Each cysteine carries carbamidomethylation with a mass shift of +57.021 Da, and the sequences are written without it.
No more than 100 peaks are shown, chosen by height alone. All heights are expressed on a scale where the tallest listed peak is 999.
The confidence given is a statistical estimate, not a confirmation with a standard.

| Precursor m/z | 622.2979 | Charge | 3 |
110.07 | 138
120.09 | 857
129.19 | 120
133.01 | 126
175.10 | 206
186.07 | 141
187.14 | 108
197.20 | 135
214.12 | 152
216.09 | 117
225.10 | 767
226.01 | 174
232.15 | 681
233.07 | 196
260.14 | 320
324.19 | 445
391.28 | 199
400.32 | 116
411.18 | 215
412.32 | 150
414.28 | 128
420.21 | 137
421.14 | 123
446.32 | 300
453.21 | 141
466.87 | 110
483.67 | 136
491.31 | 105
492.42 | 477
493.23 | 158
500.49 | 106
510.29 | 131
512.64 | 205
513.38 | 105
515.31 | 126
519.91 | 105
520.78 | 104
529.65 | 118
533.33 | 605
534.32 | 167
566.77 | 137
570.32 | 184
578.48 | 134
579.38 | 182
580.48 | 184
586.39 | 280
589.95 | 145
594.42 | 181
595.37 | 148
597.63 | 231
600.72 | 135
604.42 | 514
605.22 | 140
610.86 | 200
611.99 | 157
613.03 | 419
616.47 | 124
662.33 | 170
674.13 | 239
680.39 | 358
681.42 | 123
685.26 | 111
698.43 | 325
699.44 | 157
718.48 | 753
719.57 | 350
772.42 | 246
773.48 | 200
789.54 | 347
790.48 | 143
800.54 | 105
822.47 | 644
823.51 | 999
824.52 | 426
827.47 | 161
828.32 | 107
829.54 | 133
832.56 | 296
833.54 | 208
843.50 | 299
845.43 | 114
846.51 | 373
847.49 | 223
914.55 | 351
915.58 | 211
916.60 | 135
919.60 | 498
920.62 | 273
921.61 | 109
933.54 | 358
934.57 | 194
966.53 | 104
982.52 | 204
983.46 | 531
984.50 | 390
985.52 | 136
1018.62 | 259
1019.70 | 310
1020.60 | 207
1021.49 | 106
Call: SHVEGSTFSSGANASGTLR (99%)
Chemical formula: C76H121N25O30 | Calculated mass: 1863.8711 Da | Explained intensity: 37% | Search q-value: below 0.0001 | Protein: Myosin head (Motor domain) domain-containing protein (TGME49_291020, S8F3J9) | Location: 365-383
Peak assignments:
| m/z | ion |
|---|---|
| 175.10 | y1 +R |
| 446.32 | y4 +GTL |
| 533.33 | y5 +S |
| 604.42 | y6 +A |
| 718.48 | y7 +N |
| 846.51 | y9 +GA |
| 933.54 | y10 +S |
| 225.10 | b2 +SH |
| 324.19 | b3 +V |
| 453.21 | b4 +E |
| 698.43 | b7 +GST |
| 845.43 | b8 +F |
| 466.87 | b9²⁺ +S |
| 586.39 | y6-H2O |
| 772.42 | y8-NH3 |
| 680.39 | b7-H2O |
| 827.47 | b8-H2O |
| 197.20 | a2 |
| 510.29 | b5 or b10²⁺ |
| 789.54 | y8 or b17²⁺ |
| 110.07 | imm H |
| 120.09 | imm F |
| 534.32 | y5 13C |
| 605.22 | y6 13C |
| 681.42 | b7-H2O 13C |
| 699.44 | b7 13C |
| 719.57 | y7 13C |
| 828.32 | b8-H2O 13C |
| 847.49 | y9 13C |
| 934.57 | y10 13C |

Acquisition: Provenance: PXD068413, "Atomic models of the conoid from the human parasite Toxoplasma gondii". Taxon: Toxoplasma gondii. Proteins were cut into peptides with trypsin. The spectra were recorded on Orbitrap Eclipse. MS2 resolution: low (0.5 m/z tolerance).